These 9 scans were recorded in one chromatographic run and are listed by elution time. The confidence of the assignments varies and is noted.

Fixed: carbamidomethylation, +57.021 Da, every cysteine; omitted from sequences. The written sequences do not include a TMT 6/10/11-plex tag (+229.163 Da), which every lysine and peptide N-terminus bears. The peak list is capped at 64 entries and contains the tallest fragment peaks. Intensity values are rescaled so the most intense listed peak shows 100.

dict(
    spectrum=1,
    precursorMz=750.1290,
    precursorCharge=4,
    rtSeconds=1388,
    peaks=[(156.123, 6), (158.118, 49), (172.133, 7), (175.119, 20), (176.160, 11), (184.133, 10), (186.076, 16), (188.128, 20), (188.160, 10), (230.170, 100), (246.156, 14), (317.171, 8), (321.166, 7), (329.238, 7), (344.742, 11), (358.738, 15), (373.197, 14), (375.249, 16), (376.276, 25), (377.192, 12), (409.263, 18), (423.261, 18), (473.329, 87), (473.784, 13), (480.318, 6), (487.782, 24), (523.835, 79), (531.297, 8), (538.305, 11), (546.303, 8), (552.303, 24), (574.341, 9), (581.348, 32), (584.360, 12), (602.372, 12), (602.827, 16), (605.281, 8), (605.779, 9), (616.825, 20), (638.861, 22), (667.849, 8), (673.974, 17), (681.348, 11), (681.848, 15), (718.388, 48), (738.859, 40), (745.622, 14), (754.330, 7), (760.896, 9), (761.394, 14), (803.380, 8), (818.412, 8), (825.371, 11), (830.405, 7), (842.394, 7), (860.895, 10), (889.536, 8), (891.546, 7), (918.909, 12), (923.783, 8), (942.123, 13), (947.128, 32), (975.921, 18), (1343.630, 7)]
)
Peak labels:
376.276: y1+
473.329: y2+
602.372: y3+
480.318: y4++
523.835: y5++
581.348: y6++
638.861: y7++
760.896: y9++
818.412: y10++
358.738: b2++
423.261: b3++
487.782: b4++
552.303: b5++
616.825: b6++
681.348: b7++
738.859: b8++
803.380: b9++
860.895: b10++
975.921: b12++
584.360: y3-H2O+
745.622: precursor-NH3++++
574.341: int. SKE
230.170: whole tag
681.848: b7++ M+1
761.394: y9++ M+1
Best hit: KEEEEEEDEDDDSKEPK picked at isotope +1 0.99
Calculated monoisotopic mass: 2995.4805 Da
Neutral mass: 2996.487 Da (M+1 peak)
Residues the ladder does not order: K1-E2

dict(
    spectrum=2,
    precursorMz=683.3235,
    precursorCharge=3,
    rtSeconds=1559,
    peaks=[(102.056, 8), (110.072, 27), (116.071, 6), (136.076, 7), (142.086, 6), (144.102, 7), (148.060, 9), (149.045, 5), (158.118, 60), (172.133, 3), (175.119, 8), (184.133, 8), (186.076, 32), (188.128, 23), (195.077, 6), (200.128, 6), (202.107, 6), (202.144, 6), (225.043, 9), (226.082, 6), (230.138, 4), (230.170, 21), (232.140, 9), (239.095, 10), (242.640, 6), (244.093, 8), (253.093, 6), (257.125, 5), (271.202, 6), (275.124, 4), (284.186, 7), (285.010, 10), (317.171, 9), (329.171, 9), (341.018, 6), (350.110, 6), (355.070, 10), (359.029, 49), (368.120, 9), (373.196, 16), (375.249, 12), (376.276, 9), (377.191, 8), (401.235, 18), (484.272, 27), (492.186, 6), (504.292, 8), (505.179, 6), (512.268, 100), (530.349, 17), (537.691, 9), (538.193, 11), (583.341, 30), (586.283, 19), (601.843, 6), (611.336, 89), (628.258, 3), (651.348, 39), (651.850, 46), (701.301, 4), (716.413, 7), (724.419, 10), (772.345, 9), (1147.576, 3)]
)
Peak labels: -
Best hit: no reliable match
Neutral mass: 2046.949 Da

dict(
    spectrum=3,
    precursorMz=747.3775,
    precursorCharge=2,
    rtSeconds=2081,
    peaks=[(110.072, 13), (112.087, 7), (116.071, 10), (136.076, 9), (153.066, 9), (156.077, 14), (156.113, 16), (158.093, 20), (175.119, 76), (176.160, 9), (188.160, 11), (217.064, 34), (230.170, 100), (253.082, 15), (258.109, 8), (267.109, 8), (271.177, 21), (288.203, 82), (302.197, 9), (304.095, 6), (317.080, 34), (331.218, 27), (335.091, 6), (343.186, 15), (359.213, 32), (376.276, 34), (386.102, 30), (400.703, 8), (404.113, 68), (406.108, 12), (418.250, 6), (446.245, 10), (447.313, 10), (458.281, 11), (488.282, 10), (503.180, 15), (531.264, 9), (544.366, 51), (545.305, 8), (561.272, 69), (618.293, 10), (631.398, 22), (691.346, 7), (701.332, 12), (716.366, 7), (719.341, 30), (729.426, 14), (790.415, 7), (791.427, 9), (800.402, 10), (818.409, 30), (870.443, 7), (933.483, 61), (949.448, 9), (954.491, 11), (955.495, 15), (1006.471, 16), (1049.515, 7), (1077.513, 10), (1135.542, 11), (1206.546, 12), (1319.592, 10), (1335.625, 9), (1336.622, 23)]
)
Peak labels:
175.119: y1+
288.203: y2+
488.282: y4+
545.305: y5+
933.483: y9+
1135.542: y11+
359.213: b1+
446.245: b2+
561.272: b3+
618.293: b4+
719.341: b5+
818.409: b6+
949.448: b7+
1006.471: b8+
1077.513: b9+
1206.546: b10+
158.093: y1-NH3+
271.177: y2-NH3+
701.332: b5-H2O+
800.402: b6-H2O+
331.218: a1+
418.250: a2+
691.346: a5+
790.415: a6+
1049.515: a9+
258.109: int. GAE
112.087: Imm-R-NH3
230.170: whole tag
Best hit: ESN[Deamidated]GTVMGAELR 0.99
Calculated monoisotopic mass: 1492.7394 Da
Mass error: +0.7 ppm
Neutral mass: 1492.740 Da
Residues the ladder does not order: none

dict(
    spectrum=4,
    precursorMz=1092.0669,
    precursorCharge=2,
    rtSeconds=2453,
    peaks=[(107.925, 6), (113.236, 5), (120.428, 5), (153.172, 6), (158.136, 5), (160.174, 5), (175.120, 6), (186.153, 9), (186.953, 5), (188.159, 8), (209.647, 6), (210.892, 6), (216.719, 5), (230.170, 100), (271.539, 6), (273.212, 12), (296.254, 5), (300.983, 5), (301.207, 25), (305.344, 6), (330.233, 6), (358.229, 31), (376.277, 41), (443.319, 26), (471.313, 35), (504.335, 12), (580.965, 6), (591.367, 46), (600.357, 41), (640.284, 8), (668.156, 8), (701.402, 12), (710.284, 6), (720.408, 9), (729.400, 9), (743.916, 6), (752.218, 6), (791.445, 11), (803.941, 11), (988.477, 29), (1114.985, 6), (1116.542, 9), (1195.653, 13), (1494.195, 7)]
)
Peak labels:
376.277: y1+
504.335: y2+
591.367: y3+
720.408: y4+
791.445: y5+
1195.653: y9+
301.207: b1+
358.229: b2+
471.313: b3+
600.357: b4+
729.400: b5+
988.477: b8+
1116.542: b10+
273.212: a1+
330.233: a2+
443.319: a3+
701.402: a5+
230.170: whole tag
Best hit: AGLEQ[Deamidated]GSDAGYLAESQK 0.99
Calculated monoisotopic mass: 2182.1159 Da
Mass error: +1.5 ppm
Neutral mass: 2182.119 Da
Residues the ladder does not order: G6-D8, A9-G10, Y11-L12

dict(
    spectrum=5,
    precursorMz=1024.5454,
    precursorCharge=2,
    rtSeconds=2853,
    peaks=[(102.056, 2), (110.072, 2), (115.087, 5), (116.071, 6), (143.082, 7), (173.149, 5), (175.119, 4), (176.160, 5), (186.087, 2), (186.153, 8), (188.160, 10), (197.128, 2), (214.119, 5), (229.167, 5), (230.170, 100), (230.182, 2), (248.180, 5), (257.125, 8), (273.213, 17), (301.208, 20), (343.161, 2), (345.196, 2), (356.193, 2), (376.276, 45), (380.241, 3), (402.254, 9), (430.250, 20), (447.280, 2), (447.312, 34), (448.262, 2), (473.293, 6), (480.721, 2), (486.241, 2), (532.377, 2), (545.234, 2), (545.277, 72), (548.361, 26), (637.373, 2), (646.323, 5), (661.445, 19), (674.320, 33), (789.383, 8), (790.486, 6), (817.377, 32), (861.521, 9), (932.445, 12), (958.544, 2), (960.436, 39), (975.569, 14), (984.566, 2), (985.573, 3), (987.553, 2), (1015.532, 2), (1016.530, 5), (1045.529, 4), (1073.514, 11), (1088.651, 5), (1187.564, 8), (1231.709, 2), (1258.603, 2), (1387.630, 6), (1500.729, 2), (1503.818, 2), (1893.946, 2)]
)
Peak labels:
376.276: y1+
447.312: y2+
548.361: y3+
661.445: y4+
790.486: y5+
861.521: y6+
975.569: y7+
1088.651: y8+
1231.709: y9+
1503.818: y11+
301.208: b1+
430.250: b2+
545.277: b3+
674.320: b4+
817.377: b5+
960.436: b6+
1073.514: b7+
1187.564: b8+
1258.603: b9+
1500.729: b11+
958.544: y7-NH3+
273.213: a1+
402.254: a2+
646.323: a4+
789.383: a5+
932.445: a6+
1045.529: a7+
1015.532: precursor-H2O++
186.087: int. NA
102.056: Imm-E
230.170: whole tag
Best hit: AEDEE[Methyl]E[Methyl]INAELTAK 0.90
Calculated monoisotopic mass: 2047.0727 Da
Mass error: +1.7 ppm
Neutral mass: 2047.076 Da
Residues the ladder does not order: none

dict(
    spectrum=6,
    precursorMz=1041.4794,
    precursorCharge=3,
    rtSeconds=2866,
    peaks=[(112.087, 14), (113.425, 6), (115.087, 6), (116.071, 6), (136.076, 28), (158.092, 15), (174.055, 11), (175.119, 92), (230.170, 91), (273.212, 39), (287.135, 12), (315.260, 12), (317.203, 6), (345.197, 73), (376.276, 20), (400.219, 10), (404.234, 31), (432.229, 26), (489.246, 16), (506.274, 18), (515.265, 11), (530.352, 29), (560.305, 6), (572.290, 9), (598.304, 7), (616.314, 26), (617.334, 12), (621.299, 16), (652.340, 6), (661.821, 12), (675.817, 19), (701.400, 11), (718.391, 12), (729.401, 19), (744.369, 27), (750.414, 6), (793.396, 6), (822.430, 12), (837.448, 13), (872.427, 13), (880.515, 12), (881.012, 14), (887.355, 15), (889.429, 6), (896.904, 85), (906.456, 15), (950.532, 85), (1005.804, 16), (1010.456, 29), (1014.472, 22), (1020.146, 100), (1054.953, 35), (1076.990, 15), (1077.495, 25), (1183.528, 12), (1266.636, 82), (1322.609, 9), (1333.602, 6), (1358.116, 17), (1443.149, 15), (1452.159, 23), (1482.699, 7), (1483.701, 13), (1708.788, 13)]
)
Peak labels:
175.119: y1+
750.414: y6+
837.448: y7+
950.532: y8+
1266.636: y12+
1482.699: y14+
345.197: b1+
432.229: b2+
793.396: b5+
158.092: y1-NH3+
287.135: y2-NH3+
400.219: y3-NH3+
1076.990: y19-NH3++
515.265: b3-CH4SO+
616.314: b4-CH4SO+
729.401: b5-CH4SO+
889.429: b6-CH4SO+
317.203: a1+
404.234: a2+
1020.146: precursor-CH4SO+++
112.087: Imm-R-NH3
136.076: Imm-Y
230.170: whole tag
1077.495: y19-NH3++ M+1
Best hit: DSM[Oxidation]TLCW[Dioxidation]SRPETDGGSDISGYIIER 0.35; alternatively something unlisted 0.65
Neutral mass: 3121.416 Da

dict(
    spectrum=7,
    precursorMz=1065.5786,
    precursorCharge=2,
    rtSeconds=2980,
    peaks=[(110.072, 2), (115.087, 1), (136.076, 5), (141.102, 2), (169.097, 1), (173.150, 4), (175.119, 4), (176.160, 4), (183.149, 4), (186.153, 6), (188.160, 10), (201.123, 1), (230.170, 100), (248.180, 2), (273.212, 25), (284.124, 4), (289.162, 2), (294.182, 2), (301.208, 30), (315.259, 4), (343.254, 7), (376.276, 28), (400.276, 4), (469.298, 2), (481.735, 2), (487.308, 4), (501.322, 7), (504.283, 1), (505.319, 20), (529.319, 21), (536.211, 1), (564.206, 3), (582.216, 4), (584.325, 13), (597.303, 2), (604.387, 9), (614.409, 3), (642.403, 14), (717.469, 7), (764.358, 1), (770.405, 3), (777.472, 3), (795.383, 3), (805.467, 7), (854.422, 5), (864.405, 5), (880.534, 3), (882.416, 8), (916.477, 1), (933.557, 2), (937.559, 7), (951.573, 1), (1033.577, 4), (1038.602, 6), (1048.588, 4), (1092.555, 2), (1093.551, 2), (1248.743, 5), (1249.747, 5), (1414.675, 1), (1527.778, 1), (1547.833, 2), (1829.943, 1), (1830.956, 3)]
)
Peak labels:
376.276: y1+
505.319: y2+
604.387: y3+
717.469: y4+
880.534: y5+
937.559: y6+
1038.602: y7+
1248.743: y9+
1829.943: y16+
301.208: b1+
469.298: b3+
584.325: b4+
795.383: b7+
882.416: b8+
1092.555: b10+
487.308: y2-H2O+
864.405: b8-H2O+
273.212: a1+
854.422: a8+
141.102: int. PA-CO
169.097: int. PA
284.124: int. PAD
136.076: Imm-Y
230.170: whole tag
1093.551: b10+ M+1
1249.747: y9+ M+1
Best hit: APADD[Dehydrated]GGSPITGYLVEK 0.80; alternatively APADDGGS[Dehydrated]PITGYLVEK 0.05; alternatively something unlisted 0.15
Neutral mass: 2129.143 Da

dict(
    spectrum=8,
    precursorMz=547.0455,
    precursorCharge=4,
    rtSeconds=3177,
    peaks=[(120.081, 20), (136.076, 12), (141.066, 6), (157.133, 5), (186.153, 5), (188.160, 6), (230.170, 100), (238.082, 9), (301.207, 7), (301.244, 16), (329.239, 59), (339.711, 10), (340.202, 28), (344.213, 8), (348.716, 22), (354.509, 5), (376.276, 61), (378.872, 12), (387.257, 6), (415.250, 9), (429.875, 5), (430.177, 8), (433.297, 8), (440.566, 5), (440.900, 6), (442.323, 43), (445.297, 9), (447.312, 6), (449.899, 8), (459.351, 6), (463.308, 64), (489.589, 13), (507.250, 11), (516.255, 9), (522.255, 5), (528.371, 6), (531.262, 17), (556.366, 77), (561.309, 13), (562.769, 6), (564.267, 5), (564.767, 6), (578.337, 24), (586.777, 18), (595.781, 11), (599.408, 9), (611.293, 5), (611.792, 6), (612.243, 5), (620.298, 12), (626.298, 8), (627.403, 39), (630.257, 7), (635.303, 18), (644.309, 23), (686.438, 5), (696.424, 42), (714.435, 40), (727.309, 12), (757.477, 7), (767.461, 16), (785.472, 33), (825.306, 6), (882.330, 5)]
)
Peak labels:
376.276: y1+
463.308: y2+
578.337: y3+
595.781: y8++
644.309: y9++
329.239: b1+
442.323: b2+
556.366: b3+
627.403: b4+
714.435: b5+
785.472: b6+
445.297: y2-H2O+
561.309: y3-NH3+
586.777: y8-H2O++
635.303: y9-H2O++
696.424: b5-H2O+
767.461: b6-H2O+
301.244: a1+
528.371: a3+
599.408: a4+
686.438: a5+
757.477: a6+
120.081: Imm-F
230.170: whole tag
Best hit: VLNASAIPEGQFIDSK with a calcium ion in place of two protons (+37.947 Da) (unlocalised) 0.90
Neutral mass: 2184.153 Da

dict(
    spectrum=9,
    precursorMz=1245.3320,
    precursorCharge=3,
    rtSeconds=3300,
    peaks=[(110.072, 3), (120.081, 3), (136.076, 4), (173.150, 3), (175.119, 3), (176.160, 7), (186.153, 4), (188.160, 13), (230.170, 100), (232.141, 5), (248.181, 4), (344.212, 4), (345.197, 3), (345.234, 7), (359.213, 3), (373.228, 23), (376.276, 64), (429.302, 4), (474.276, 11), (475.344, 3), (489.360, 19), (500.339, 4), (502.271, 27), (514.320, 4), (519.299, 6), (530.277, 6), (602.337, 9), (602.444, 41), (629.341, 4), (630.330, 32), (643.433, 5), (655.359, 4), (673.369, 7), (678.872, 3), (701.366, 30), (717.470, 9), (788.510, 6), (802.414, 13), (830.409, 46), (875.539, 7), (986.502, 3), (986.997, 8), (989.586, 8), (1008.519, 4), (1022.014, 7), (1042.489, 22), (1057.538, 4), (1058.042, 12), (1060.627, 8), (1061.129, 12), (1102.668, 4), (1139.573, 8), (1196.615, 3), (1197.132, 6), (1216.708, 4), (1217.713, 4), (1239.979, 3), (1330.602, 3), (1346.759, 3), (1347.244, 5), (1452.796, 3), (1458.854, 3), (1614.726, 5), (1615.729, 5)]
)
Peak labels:
376.276: y1+
489.360: y2+
602.444: y3+
717.470: y4+
788.510: y5+
875.539: y6+
989.586: y7+
1102.668: y8+
1216.708: y9+
1060.627: y15++
1346.759: y21++
1452.796: y23++
373.228: b1+
502.271: b2+
630.330: b3+
701.366: b4+
830.409: b5+
1042.489: b7+
1614.726: b13+
986.502: b14++
1022.014: b15++
1057.538: b16++
345.234: a1+
474.276: a2+
602.337: a3+
673.369: a4+
802.414: a5+
429.302: int. KA
500.339: int. KAA
136.076: Imm-Y
230.170: whole tag
1061.129: y15++ M+1
1217.713: y9+ M+1
1615.729: b13+ M+1
Best hit: E[Methyl]EQAEPDGTEVADKAAYLQNLNSADLLK 0.65; alternatively EE[Methyl]QAEPDGTEVADKAAYLQNLNSADLLK 0.20
Neutral mass: 3732.974 Da

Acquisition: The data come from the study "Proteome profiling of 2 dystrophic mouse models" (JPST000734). Material from Mus musculus was analysed. Experimental condition: strain: C57BL/6 background; material: tibialis anterior muscle; health: mixed: healthy and Duchenne muscular dystrophy models; time: 80 weeks of age; multiplexed genotypes: wild type, mdx, mdx52 (3 mice each); fraction: IEF fraction 17. The peptides come from proteins digested with trypsin. These are HCD spectra acquired on Q Exactive.